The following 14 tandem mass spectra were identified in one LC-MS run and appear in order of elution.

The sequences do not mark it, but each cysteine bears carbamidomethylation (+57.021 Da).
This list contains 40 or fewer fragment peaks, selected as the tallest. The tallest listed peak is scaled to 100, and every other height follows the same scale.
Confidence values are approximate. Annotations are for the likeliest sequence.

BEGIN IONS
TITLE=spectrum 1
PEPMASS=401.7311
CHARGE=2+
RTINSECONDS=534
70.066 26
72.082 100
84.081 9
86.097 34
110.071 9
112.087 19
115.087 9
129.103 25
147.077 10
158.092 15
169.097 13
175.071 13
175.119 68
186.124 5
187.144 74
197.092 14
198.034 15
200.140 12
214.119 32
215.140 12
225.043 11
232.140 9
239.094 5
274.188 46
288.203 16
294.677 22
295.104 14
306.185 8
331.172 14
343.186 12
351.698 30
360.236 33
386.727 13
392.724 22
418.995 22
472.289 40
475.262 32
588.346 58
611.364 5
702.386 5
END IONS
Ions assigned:
ion	m/z
y1	175.119
y2	232.140
y3	360.236
y4	475.262
y5	588.346
y5 2+	294.677
y6	702.386
y6 2+	351.698
b2	214.119
y1-NH3	158.092
y6-NH3 2+	343.186
b2-NH3	197.092
a2	186.124
immonium V	72.082
immonium K-NH3	84.081
immonium L/I	86.097
immonium R-NH3	112.087
Hits:
1) VNLDKGR with an M+1 precursor - 85%
2) SSRPSLR - 10%
Different peptides fit this precursor.
Molecular formula: C33H60N12O11

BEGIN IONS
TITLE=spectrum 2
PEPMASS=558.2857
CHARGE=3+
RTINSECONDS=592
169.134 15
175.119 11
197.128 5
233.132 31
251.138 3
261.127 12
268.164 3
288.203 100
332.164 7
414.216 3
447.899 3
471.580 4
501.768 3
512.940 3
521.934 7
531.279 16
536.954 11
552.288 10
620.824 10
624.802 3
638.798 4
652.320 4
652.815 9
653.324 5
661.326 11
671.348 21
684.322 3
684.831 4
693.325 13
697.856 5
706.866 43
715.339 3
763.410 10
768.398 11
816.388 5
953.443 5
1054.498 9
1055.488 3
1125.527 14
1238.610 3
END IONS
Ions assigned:
ion	m/z
y1	175.119
y2	288.203
y8 2+	501.768
y9 2+	552.288
y10 2+	620.824
y11 2+	671.348
y11 3+	447.899
y12 2+	706.866
y12 3+	471.580
y13 2+	763.410
b2	261.127
b3	332.164
b12 2+	693.325
y12-H2O 2+	697.856
b2-CH4SO	197.128
b3-CH4SO	268.164
b12-H2O 2+	684.322
a2	233.132
prec-CH4SO 3+	536.954
Hits:
1) M[Oxidation]LATHTGRKEEDIR - 99%
Molecular formula: C68H117N23O24S

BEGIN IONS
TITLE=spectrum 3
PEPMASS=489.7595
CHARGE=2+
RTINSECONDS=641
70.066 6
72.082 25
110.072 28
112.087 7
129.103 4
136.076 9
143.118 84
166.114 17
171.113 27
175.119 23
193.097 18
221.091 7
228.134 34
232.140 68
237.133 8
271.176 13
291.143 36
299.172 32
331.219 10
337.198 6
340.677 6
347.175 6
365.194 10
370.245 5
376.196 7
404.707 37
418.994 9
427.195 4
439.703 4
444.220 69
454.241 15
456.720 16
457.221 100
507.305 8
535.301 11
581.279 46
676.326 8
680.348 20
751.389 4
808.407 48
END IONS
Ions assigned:
ion	m/z
y1	175.119
y2	232.140
y4	444.220
y5	581.279
y5 2+	291.143
y6	680.348
y6 2+	340.677
y7	751.389
y7 2+	376.196
y8	808.407
y8 2+	404.707
y9 2+	454.241
b2	171.113
b3	228.134
b4	299.172
b6	535.301
y4-NH3	427.195
a2	143.118
a4	271.176
a6	507.305
internal VH	237.133
internal GAVH	365.194
immonium P	70.066
immonium V	72.082
immonium H	110.072
immonium R-NH3	112.087
Hits:
1) AVGAVHPDGR - 99%
Molecular formula: C41H67N15O13

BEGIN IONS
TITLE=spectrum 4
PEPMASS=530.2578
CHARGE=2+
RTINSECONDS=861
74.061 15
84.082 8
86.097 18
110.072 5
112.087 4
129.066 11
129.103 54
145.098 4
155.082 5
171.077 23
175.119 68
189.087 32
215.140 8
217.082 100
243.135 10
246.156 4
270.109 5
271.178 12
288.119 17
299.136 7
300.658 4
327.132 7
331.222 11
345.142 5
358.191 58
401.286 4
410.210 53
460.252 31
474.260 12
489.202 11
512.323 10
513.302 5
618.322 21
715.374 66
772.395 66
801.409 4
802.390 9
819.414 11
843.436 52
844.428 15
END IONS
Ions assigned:
ion	m/z
y1	175.119
y4	460.252
y6	618.322
y7	715.374
y7 2+	358.191
y8	772.395
y9	843.436
b2	217.082
b3	288.119
b4	345.142
y6-H2O 2+	300.658
b3-H2O	270.109
b4-H2O	327.132
a1	74.061
a2	189.087
internal AG	129.066
internal GP	155.082
immonium R-NH3	112.087
Hits:
1) TDAGPSAGVER - 99%
Molecular formula: C42H70N14O18

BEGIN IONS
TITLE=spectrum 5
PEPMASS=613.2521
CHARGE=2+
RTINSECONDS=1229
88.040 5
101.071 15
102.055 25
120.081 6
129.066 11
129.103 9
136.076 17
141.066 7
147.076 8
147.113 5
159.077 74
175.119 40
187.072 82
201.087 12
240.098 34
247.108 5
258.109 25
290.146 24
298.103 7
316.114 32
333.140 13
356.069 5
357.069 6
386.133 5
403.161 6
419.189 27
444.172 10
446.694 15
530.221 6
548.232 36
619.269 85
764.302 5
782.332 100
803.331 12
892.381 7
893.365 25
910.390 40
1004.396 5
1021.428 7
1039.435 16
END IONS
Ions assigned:
ion	m/z
y1	175.119
y2	290.146
y3	419.189
y4	548.232
y5	619.269
y6	782.332
y7	910.390
y8	1039.435
b2	187.072
b3	316.114
b4	444.172
y4-H2O	530.221
y7-H2O	892.381
y7-NH3	893.365
y7-H2O 2+	446.694
y8-H2O	1021.428
b3-H2O	298.103
a1	88.040
a2	159.077
internal AE	201.087
internal EQ-H2O	240.098
internal EQ	258.109
immonium Q	101.071
immonium E	102.055
immonium Y	136.076
Hits:
1) DAEQYAEEDR - 99%
Molecular formula: C49H72N14O23

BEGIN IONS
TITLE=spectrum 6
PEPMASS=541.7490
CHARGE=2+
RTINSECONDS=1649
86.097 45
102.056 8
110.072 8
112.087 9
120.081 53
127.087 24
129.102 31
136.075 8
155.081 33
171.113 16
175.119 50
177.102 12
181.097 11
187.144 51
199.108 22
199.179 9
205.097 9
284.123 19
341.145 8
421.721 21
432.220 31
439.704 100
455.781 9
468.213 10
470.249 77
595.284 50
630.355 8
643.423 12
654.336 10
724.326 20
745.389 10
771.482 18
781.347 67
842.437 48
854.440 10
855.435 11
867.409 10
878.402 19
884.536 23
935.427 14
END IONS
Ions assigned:
ion	m/z
y1	175.119
y4	432.220
y5	595.284
y6	724.326
y7	781.347
y8	878.402
y8 2+	439.704
y9	935.427
y9 2+	468.213
b2	205.097
a2	177.102
internal GP-CO	127.087
internal GP	155.081
internal PGE	284.123
internal GPGE	341.145
immonium E	102.056
immonium R-NH3	112.087
immonium F	120.081
immonium Y	136.075
Hits:
1) FGPGEYGAER - 99%
Molecular formula: C48H67N13O16

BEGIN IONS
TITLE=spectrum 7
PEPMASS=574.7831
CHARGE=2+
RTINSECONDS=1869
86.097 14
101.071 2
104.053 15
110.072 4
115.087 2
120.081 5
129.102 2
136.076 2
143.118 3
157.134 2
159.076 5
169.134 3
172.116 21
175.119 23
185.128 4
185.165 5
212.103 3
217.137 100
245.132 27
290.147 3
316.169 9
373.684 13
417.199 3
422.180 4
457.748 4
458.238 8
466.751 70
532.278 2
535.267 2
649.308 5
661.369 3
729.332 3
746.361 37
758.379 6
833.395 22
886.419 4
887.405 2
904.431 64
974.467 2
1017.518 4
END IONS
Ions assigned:
ion	m/z
y1	175.119
y3	422.180
y4	535.267
y5	649.308
y6	746.361
y6 2+	373.684
y7	833.395
y7 2+	417.199
y8	904.431
y9	1017.518
b2	245.132
b3	316.169
b8	887.405
y6-NH3	729.332
y8-H2O	886.419
a2	217.137
internal IA-CO	157.134
internal AS	159.076
internal IA	185.128
internal PN	212.103
immonium L/I	86.097
immonium M	104.053
Hits:
1) MIASPNLCSR - 99%
Molecular formula: C46H81N15O15S2

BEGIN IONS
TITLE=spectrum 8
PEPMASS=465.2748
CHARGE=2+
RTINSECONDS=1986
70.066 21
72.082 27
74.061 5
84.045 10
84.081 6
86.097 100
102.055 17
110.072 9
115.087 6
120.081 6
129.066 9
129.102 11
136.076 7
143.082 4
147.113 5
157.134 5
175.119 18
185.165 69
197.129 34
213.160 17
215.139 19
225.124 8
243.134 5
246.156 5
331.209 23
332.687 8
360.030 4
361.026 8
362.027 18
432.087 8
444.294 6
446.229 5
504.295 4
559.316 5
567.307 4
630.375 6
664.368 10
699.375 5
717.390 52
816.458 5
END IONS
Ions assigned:
ion	m/z
y1	175.119
y3	331.209
y5	559.316
y7	717.390
y8	816.458
b2	213.160
y7-H2O	699.375
a2	185.165
internal TL-H2O	197.129
internal TL	215.139
immonium V	72.082
immonium T	74.061
immonium L/I	86.097
Hits:
1) LVGTLDGVR - 99%
Molecular formula: C40H72N12O13

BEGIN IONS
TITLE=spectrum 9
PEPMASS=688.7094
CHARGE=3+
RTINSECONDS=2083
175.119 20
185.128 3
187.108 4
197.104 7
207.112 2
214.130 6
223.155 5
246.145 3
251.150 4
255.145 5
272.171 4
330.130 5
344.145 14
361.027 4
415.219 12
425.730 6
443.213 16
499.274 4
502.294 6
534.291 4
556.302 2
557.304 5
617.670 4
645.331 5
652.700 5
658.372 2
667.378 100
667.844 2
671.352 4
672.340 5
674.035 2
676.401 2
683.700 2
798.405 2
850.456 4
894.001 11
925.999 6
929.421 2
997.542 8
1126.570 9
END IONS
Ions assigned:
ion	m/z
y1	175.119
y2	272.171
y5	557.304
y9	997.542
y9 2+	499.274
y12 2+	676.401
y17 2+	925.999
y17 3+	617.670
b2	214.130
b10 2+	534.291
y2-NH3	255.145
y17-CH4SO 2+	894.001
b2-NH3	197.104
prec-CH4SO 3+	667.378
Hits:
1) GRPGPM[Oxidation]TVVRPPFVPSTPR - 90%
Molecular formula: C92H150N28O24S

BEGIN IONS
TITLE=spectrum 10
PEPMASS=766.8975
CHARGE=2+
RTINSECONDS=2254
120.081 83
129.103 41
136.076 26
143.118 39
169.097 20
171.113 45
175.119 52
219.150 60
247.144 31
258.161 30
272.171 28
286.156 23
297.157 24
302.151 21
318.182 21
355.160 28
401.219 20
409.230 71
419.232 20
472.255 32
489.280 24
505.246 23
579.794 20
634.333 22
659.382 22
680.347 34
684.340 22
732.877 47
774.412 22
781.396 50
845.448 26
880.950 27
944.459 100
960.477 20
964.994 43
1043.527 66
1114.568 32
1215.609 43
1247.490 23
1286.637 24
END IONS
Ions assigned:
ion	m/z
y1	175.119
y2	272.171
y3	409.230
y6	680.347
y7	781.396
y8	944.459
y9	1043.527
y10	1114.568
y11	1215.609
b2	171.113
b3	318.182
b4	419.232
b4-H2O	401.219
b5-H2O	472.255
a2	143.118
internal VF-CO	219.150
internal VF	247.144
immonium F	120.081
immonium Y	136.076
Hits:
1) AVFTAVYTGVDHPR - 99%
Molecular formula: C70H105N19O20

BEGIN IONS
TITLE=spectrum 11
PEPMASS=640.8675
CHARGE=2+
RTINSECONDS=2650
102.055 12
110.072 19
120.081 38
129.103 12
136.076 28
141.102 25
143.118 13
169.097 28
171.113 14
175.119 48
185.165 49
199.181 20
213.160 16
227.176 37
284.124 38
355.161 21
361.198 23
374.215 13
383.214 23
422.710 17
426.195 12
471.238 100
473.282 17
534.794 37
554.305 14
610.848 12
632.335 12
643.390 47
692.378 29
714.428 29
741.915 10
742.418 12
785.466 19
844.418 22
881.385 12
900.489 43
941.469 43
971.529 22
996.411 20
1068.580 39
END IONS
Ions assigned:
ion	m/z
y1	175.119
y4	374.215
y5	473.282
y7	643.390
y8	714.428
y9	785.466
y10	900.489
y11	971.529
y12	1068.580
y12 2+	534.794
b2	213.160
a2	185.165
internal PAD	284.124
internal PADA	355.161
internal PADAA	426.195
Hits:
1) VIPADAAGLVAAGR - 99%
Molecular formula: C56H97N17O17

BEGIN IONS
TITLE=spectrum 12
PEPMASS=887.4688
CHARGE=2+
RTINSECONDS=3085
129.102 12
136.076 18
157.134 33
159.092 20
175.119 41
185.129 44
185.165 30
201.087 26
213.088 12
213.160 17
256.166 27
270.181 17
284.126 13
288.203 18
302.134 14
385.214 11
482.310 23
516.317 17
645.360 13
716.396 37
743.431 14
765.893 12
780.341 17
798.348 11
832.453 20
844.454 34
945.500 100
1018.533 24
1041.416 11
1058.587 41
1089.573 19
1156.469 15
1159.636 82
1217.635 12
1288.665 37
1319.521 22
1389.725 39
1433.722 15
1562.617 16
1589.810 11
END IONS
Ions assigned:
ion	m/z
y1	175.119
y2	288.203
y4	516.317
y5	645.360
y6	716.396
y7	844.454
y8	945.500
y9	1058.587
y10	1159.636
y11	1288.665
y12	1389.725
y14	1589.810
b2	185.129
b3	256.166
b4	385.214
a2	157.134
internal VI-CO	185.165
internal AE	201.087
internal VI	213.160
internal AET-H2O	284.126
internal AET	302.134
Hits:
1) ALAETETLTQAEEVIR - 99%
Molecular formula: C75H128N20O29

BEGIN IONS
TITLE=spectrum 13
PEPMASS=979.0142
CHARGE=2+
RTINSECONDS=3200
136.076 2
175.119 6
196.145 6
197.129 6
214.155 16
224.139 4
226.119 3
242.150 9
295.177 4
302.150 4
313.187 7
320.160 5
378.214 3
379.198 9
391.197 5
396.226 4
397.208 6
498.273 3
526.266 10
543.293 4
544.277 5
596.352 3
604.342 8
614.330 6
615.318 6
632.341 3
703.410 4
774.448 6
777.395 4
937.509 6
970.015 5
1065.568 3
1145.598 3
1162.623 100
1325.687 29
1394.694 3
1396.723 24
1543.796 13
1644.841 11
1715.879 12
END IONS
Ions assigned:
ion	m/z
y1	175.119
y6	604.342
y7	703.410
y8	774.448
y9	937.509
y10	1065.568
y11	1162.623
y12	1325.687
y13	1396.723
y14	1543.796
y15	1644.841
y16	1715.879
b2	242.150
b3	313.187
b6	632.341
y11-NH3	1145.598
b2-H2O	224.139
b3-H2O	295.177
b4-H2O	396.226
b4-NH3	397.208
b5-H2O	543.293
b5-NH3	544.277
b6-H2O	614.330
b6-NH3	615.318
b7-H2O	777.395
a2	214.155
prec-H2O 2+	970.015
internal PQ	226.119
internal ATF-H2O	302.150
internal ATF	320.160
internal ATFA	391.197
immonium Y	136.076
Hits:
1) QIATFAYPQYAVSAGTLR - 99%
Molecular formula: C90H137N23O26

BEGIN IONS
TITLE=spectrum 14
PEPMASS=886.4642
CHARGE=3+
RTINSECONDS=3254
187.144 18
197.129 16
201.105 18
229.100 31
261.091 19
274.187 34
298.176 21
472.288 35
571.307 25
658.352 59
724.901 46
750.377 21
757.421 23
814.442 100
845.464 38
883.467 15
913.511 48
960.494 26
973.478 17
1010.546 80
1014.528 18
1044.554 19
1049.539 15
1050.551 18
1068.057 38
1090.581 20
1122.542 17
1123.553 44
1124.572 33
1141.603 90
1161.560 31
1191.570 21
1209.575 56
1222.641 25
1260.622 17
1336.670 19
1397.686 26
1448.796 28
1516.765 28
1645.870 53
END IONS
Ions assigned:
ion	m/z
y4	472.288
y6	658.352
y7	757.421
y8	814.442
y9	913.511
y10	1044.554
y11	1141.603
y11 2+	571.307
y14	1448.796
y14 2+	724.901
b11	1122.542
b12	1209.575
b15	1516.765
y11-NH3	1124.572
y21-H2O 2+	1090.581
b12-H2O	1191.570
internal PV	197.129
internal PM-CO	201.105
internal PM	229.100
internal LSP	298.176
Hits:
1) SAVDSPVSEHLSPPLPMVGVGEPLSR - 90%
Molecular formula: C116H189N31O38S

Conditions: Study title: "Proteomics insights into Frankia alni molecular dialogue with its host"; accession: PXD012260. In terms of species, the sample is from Frankia alni ACN14a. Proteomic profiling of the nitrogen-fixing actinobacterium Frankia alni ACN14a to define proteins involved in its molecular dialogue with its actinorhizal plant host. Conditions of this sample: strain: ACN14a. The sample was digested using trypsin. The mass spectrometer used for acquisition was Q Exactive.